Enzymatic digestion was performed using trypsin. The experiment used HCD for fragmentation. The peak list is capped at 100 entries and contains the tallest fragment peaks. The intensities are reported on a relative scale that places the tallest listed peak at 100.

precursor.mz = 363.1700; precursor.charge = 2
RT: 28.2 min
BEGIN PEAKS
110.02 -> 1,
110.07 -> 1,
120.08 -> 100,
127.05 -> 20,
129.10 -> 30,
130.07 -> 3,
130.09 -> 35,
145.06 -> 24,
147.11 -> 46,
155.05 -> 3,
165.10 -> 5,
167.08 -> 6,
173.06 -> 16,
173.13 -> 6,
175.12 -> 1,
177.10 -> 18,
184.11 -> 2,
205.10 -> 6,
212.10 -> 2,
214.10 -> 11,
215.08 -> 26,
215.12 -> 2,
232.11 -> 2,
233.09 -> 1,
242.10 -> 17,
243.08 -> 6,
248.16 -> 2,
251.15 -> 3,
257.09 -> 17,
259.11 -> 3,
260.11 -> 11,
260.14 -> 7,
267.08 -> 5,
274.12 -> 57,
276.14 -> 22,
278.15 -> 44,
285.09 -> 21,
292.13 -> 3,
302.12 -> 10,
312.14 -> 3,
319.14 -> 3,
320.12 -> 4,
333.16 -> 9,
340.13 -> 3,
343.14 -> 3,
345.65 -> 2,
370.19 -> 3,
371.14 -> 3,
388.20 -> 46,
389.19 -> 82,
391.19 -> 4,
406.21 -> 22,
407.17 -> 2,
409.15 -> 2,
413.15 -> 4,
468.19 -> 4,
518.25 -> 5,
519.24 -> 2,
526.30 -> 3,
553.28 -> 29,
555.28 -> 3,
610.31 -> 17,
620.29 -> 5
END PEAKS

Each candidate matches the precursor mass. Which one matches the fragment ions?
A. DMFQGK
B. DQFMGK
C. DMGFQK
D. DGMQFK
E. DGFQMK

The peptide is DGFQMK (E).

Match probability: 98%
Peaks accounted for: imm. F = 120.08, y1-H2O = 129.10, y1-NH3 = 130.09, a2 = 145.06, y1 = 147.11, b2-H2O = 155.05, b2 = 173.06, int GF-CO = 177.10, int GF = 205.10, int QM-CO = 232.11, int QM = 260.11, y2-H2O = 260.14, int FQ = 276.14, y2 = 278.15, a3 = 292.13, b3-H2O = 302.12, b3 = 320.12, int GFQ = 333.16, y3-H2O = 388.20, y3-NH3 = 389.19, y3 = 406.21, int FQM = 407.17, y4 = 553.28, y5 = 610.31